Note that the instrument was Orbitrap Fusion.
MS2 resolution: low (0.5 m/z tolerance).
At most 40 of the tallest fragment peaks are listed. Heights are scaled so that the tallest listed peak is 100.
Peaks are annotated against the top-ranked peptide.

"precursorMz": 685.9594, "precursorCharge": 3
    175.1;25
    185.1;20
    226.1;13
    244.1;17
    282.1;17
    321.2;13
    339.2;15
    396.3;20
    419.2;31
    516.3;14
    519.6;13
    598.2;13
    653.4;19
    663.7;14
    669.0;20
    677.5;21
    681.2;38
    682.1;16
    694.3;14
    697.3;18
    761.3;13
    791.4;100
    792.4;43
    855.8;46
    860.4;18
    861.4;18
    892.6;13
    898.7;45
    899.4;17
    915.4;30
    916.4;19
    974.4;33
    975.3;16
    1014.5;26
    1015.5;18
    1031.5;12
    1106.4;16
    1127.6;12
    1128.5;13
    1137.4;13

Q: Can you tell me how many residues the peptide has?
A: Number of residues: 17.

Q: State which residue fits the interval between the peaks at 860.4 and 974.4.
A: The step is 114.0; asparagine (N) has residue mass 114.0 and matches it.

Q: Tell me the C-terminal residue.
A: Arginine, i.e. R.

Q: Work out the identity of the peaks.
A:
  185.1 y1 +R[Label:13C(6)15N(4)]
  282.1 y2 +P
  419.2 y3 +H
  694.3 y5 +C[Carbamidomethyl]D
  791.4 y6 +P
  396.3 y6++
  855.8 y13++
  898.7 y14++ +S
  598.2 b6
  697.3 b7 +V
  860.4 b8 +Y
  974.4 b9 +N
  1137.4 b10 +Y
  516.3 y4-H2O
  792.4 y6 M+1
  975.3 b9 M+1

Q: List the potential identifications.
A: DGSSNHVYNYQPC[Carbamidomethyl]DHPR[Label:13C(6)15N(4)] (prob. 0.99)

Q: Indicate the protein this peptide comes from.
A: Histone-lysine N-methyltransferase EZH2 (EZH2, Q15910), residues 511 to 527.

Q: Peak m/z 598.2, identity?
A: The peak at m/z 598.2 is b6: the first 6 residues (DGSSNH), charge 1+.

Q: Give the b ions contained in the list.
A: b6, b7, b8, b9 and b10.

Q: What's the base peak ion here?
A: That's y6 at m/z 791.4, in other words the last 6 residues (PCDHPR), charge 1+.